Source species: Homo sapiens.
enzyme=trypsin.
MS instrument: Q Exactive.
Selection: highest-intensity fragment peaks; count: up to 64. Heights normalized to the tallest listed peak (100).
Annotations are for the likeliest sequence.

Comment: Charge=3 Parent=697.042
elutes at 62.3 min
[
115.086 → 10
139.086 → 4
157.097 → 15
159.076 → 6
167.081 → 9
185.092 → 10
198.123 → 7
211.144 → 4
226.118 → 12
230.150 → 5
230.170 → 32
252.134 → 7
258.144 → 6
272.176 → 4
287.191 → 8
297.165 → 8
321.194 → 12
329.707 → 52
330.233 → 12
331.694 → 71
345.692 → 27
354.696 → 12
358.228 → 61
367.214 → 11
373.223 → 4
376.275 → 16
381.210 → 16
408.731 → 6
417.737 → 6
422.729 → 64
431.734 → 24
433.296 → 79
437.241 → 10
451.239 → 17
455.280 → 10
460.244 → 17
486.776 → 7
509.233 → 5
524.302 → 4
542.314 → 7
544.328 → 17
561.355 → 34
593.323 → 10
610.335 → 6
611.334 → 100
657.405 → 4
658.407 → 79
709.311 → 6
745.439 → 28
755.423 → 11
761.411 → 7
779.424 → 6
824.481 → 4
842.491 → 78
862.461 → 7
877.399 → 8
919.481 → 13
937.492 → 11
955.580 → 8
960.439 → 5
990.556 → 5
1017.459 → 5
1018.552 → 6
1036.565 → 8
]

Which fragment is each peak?
  376.275 y1
  433.296 y2
  561.355 y3
  658.407 y4
  329.707 y4^2
  745.439 y5
  373.223 y5^2
  842.491 y6
  955.580 y7
  287.191 b1
  358.228 b2
  455.280 b3
  542.314 b4
  709.311 b5
  877.399 b7
  544.328 y3-NH3
  321.194 y4-NH3^2
  824.481 y6-H2O
  524.302 b4-H2O
  611.334 b5-H3PO4
  779.424 b7-H3PO4
  960.439 b8-H2O
  937.492 b9-H3PO4
  1017.459 b9-H2O
  1036.565 b10-H3PO4
  330.233 a2
  157.097 int. GV
  159.076 int. TG
  167.081 int. PS-H2O
  185.092 int. PS
  198.123 int. PQ-CO
  211.144 int. LP
  226.118 int. PQ
  258.144 int. TGV
  230.170 tag ion

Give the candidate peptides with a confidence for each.
1) [TMT6plex]-GAPSS[Phospho]PATGVLPSPQGK[TMT6plex] | 95%

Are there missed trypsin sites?
No missed cleavages.

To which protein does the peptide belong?
Nucleoporin NUP188 (NUP188, Q5SRE5), residues 1705 to 1721.